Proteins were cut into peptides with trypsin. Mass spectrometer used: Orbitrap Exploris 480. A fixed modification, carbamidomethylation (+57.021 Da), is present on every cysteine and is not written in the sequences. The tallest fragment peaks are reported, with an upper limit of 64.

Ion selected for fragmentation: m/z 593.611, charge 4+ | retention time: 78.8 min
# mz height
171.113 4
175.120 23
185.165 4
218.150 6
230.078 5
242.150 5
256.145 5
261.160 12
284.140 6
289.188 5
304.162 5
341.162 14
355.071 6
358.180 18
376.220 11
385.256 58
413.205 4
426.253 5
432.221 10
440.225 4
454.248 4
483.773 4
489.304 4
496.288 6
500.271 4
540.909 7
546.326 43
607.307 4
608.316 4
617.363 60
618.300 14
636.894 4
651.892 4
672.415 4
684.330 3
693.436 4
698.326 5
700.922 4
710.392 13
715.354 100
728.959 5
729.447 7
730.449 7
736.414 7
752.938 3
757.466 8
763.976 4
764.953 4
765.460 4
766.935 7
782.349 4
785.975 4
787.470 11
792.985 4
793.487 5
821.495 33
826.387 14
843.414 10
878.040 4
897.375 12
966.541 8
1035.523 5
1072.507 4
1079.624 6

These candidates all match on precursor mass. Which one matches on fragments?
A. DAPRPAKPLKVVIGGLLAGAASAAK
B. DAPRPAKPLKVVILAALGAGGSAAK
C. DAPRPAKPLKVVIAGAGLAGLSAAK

C
Counting the matched b and y ions gives 8 for A, 8 for B and 18 for C.

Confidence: 99%
Fragment ions: y2 218.150, int. IAG 242.150, y3 289.188, y4 376.220, b4 440.225, y5 489.304, y6 546.326, b6 608.316, y7 617.363, b12^2 636.894, b13^2 693.436, b14^2 728.959, y8 730.449, b7 736.414, b15^2 757.466, y9 787.470, b16^2 792.985, b16^2+i 793.487, b17^2 821.495, b18^2 878.040